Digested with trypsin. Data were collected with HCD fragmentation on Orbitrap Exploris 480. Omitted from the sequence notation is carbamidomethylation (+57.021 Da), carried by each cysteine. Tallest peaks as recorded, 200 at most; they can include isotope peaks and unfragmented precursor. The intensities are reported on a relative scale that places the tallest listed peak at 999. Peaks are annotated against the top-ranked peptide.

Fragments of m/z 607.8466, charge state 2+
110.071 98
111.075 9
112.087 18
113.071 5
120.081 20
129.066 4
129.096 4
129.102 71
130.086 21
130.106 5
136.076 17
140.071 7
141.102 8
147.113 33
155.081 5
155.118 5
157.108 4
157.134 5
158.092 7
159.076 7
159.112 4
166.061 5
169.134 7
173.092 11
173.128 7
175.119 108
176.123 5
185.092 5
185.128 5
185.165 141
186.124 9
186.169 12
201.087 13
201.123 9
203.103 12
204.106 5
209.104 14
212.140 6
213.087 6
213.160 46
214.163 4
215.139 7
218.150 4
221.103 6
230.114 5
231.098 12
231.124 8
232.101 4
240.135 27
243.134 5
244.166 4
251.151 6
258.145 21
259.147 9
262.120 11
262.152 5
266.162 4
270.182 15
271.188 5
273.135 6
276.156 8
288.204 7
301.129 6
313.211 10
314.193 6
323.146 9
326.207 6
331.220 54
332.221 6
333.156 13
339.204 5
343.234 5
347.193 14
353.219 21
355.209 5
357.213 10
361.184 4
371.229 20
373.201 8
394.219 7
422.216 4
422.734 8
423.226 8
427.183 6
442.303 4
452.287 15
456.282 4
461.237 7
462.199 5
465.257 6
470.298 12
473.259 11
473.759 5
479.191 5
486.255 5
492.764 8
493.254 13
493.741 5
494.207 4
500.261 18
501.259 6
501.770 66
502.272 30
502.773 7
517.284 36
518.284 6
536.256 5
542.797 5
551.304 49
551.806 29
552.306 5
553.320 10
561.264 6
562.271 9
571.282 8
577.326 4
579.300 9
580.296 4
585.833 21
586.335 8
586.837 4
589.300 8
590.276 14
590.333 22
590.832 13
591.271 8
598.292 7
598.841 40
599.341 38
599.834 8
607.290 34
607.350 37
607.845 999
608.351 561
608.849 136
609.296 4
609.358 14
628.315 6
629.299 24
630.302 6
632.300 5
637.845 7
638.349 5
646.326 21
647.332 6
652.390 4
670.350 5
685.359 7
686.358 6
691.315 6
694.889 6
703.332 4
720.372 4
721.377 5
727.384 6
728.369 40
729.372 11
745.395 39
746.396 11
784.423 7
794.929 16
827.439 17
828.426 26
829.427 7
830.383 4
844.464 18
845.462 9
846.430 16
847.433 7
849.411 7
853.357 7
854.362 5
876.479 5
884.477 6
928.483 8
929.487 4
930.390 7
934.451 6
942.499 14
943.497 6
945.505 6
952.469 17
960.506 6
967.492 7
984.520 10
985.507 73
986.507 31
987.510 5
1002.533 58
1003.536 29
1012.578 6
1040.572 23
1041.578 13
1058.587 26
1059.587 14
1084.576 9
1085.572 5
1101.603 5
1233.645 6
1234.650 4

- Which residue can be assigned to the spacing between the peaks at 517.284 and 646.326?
  That is a gap of 129.042, so it matches glutamate (E) (residue mass 129.043).

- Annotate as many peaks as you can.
  y_1 +R 175.119
y_2 +R 331.220
y_4 +GE 517.284
y_5 +E 646.326
y_6 +V 745.395
y_6^2+ 373.201
y_7 +V 844.464
y_7^2+ 422.734
y_8 +T 945.505
y_8^2+ 473.259
y_9 +G 1002.533
y_9^2+ 501.770
y_10 +V 1101.603
y_10^2+ 551.304
b_2 +LV 213.160
b_3 +G 270.182
b_4 +T 371.229
b_5 +V 470.298
b_9 884.477
b_10 +R 1040.572
y_1-H2O 157.108
y_1-NH3 158.092
y_2-H2O 313.211
y_2-NH3 314.193
y_4-NH3 500.261
y_5-H2O 628.315
y_5-NH3 629.299
y_6-H2O 727.384
y_6-NH3 728.369
y_7-NH3 827.439
y_8-NH3 928.483
y_9-H2O 984.520
y_9-NH3 985.507
y_9-H2O^2+ 492.764
y_9-NH3^2+ 493.254
y_10-NH3 1084.576
b_4-H2O 353.219
b_5-H2O 452.287
a_2 185.165
a_4 343.234
a_5 442.303
a_10 1012.578
p-H2O^2+ 598.841
p^2+ 607.845
int GT 159.076
int TV-CO 173.128
int TV 201.123
int VGT-H2O 240.135
int VGT 258.145
int VGTV 357.213
immonium R-NH3 112.087
y_1 isotope 176.123
a_2 isotope 186.169
b_2 isotope 214.163
int VGT isotope 259.147
b_3 isotope 271.188
y_2 isotope 332.221
y_8^2+ isotope 473.759
y_4-NH3 isotope 501.259
y_9^2+ isotope 502.272
y_9^2+ 2nd isotope 502.773
y_4 isotope 518.284
y_10^2+ isotope 551.806
y_10^2+ 2nd isotope 552.306
p-H2O^2+ isotope 599.341
p^2+ isotope 608.351
p^2+ 2nd isotope 608.849
y_5-NH3 isotope 630.302
y_5 isotope 647.332
y_6-NH3 isotope 729.372
y_6 isotope 746.396
y_7 isotope 845.462
y_8-NH3 isotope 929.487
y_9-NH3 isotope 986.507
y_9-NH3 2nd isotope 987.510
y_9 isotope 1003.536
b_10 isotope 1041.578
y_10-NH3 isotope 1085.572

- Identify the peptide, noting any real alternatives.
    LVGTVVEGERR (very high)

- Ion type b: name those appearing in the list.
  b2, b3, b4, b5, b9 and b10.

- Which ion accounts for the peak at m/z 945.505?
  m/z 945.505 represents y_8, namely the last 8 residues (TVVEGERR), charge 1+.

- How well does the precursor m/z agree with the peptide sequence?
  The expected m/z is 607.8462, making the error +0.6 ppm.